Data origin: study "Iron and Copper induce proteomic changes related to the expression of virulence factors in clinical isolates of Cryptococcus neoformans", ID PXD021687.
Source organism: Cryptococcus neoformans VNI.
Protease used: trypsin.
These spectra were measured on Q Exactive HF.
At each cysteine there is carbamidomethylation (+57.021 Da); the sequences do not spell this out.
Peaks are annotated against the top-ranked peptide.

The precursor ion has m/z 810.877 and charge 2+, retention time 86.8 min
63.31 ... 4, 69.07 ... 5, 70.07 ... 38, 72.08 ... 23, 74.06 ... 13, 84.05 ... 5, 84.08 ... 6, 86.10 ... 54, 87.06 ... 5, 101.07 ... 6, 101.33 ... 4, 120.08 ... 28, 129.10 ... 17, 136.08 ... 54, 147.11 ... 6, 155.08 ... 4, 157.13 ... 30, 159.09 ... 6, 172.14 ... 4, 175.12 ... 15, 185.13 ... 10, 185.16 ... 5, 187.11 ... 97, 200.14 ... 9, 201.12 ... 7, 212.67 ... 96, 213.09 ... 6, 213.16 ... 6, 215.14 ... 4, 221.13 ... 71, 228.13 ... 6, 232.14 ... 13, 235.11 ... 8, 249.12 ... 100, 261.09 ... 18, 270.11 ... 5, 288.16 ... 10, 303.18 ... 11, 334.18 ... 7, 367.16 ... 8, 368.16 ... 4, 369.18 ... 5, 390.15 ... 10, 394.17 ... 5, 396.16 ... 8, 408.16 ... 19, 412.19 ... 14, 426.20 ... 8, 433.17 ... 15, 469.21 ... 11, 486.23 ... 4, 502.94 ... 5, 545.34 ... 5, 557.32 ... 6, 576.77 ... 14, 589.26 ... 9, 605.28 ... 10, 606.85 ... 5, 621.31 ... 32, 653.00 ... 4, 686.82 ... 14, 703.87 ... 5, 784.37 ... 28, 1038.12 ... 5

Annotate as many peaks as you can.
175.12,y1+
232.14,y2+
303.18,y3+
621.31,y6+
784.37,y7+
576.77,y11++
605.28,y12++
686.82,y13++
249.12,b2+
412.19,b3+
469.21,b4+
394.17,b3-H2O+
74.06,a1+
221.13,a2+
155.08,int. GP
213.09,int. PD
270.11,int. GPD
368.16,int. FYG
369.18,int. PDGV
433.17,int. YGPD
589.26,int. PDGVYG
70.07,immonium P
72.08,immonium V
87.06,immonium N
120.08,immonium F
136.08,immonium Y

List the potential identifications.
TFYGPDGVYGNFAGR (prob. 99%)